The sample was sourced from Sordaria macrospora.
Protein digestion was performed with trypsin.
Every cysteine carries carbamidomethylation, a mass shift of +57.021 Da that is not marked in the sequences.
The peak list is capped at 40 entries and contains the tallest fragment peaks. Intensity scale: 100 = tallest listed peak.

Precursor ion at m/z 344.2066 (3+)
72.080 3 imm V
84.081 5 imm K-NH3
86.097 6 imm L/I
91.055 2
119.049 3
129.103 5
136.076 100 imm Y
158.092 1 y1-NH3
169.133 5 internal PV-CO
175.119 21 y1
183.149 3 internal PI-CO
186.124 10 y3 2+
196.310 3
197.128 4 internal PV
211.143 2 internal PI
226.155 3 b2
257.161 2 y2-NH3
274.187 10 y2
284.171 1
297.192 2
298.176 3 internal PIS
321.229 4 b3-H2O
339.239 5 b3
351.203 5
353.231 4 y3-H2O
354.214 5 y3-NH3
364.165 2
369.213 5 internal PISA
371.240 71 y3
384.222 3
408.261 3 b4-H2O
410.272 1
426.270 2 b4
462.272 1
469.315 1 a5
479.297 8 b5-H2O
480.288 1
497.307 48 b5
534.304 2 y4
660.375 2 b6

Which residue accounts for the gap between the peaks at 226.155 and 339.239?
The gap equals 113.084 and corresponds to leucine or isoleucine (L/I), which has a residue mass of 113.084.

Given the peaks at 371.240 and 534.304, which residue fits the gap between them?
The separation is 163.064, consistent with tyrosine (Y) at residue mass 163.063.

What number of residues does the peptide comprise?
Residues: 9.

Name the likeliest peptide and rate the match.
1. KPISAYPVR (0.99)

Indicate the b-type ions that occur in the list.
b2, b3, b4, b5 and b6.

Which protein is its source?
Alpha-mannosidase (SMACR_00353, A0A8S8ZHH8), residues 10 to 18.